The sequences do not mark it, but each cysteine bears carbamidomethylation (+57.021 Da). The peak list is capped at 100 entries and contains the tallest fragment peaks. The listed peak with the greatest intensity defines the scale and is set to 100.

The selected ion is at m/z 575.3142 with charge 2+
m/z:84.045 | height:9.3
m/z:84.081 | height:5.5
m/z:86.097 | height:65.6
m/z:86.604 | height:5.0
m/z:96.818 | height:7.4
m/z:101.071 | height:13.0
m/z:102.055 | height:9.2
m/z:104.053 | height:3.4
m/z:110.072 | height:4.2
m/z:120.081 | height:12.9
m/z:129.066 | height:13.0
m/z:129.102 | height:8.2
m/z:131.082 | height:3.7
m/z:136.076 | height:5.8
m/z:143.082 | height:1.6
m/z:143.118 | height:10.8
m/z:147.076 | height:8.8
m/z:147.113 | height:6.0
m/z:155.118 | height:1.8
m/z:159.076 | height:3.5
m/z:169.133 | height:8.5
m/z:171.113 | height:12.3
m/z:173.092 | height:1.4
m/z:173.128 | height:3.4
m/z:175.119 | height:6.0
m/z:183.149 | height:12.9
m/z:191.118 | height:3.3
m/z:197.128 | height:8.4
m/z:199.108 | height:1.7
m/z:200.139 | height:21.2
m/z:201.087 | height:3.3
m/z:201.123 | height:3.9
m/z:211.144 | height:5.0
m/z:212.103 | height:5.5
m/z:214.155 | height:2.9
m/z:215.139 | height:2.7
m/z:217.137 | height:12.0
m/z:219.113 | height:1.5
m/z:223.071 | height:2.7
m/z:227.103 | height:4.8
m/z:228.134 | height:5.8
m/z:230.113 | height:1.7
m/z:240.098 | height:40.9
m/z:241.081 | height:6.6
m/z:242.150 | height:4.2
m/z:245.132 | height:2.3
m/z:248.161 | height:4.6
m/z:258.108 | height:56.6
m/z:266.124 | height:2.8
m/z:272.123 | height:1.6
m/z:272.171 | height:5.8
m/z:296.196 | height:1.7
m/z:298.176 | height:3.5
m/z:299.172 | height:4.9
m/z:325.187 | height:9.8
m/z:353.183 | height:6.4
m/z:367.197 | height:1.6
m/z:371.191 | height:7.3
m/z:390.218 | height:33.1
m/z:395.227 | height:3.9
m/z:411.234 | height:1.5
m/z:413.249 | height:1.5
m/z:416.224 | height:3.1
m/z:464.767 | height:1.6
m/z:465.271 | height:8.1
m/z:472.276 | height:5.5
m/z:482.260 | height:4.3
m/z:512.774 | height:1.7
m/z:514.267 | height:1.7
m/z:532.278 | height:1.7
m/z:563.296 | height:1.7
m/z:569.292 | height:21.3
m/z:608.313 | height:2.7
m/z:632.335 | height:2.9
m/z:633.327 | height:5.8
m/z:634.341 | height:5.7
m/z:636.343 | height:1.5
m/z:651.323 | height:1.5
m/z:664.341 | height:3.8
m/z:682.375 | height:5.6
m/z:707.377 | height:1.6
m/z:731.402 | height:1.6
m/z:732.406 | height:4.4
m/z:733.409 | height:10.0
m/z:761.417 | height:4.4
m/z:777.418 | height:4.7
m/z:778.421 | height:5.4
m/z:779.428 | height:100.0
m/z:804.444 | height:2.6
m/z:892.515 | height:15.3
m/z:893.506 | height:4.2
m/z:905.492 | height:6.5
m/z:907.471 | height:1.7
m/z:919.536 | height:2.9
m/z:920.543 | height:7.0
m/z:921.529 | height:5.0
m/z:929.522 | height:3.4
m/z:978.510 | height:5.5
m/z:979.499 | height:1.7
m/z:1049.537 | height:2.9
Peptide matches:
- EQIPISSFTK [highly likely]
Chemical formula: C52H84N12O17; Mass error: +5.3 ppm; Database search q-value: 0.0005; Precursor neutral mass: 1148.614 Da; Stretches of unproven order: E1-Q2
Assignments: 779.428 [y7]; 86.097 [immonium L/I]; 258.108 [b2]; 240.098 [b2-H2O]; 390.218 [y7 2+]; 569.292 [y5]; 892.515 [y8]; 101.071 [immonium Q]; 120.081 [immonium F]; 183.149 [int. IP-CO]; 84.045 [immonium E-H2O]; 102.055 [a1]; 129.102 [y1-H2O]; 371.191 [b3]; 241.081 [b2-NH3]; 353.183 [b3-H2O]; 147.113 [y1]; 633.327 [int. PISSFT]; 682.375 [y6]; 84.081 [immonium K-NH3]; 211.144 [int. IP]; 248.161 [y2]; 761.417 [y7-H2O]; 482.260 [y4]; 242.150 [int. QI]; 395.227 [y3]; 201.123 [int. IS]; 298.176 [int. PIS]; 173.128 [int. IS-CO]; 214.155 [int. QI-CO]; 230.113 [a2]; 532.278 [int. PISSF]

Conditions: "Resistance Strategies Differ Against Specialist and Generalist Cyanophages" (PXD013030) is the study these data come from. Recorded for this sample: organism: Synechococcus; treatment: uninfected. The protease here was trypsin. Fragmentation by HCD; spectra measured on Q Exactive.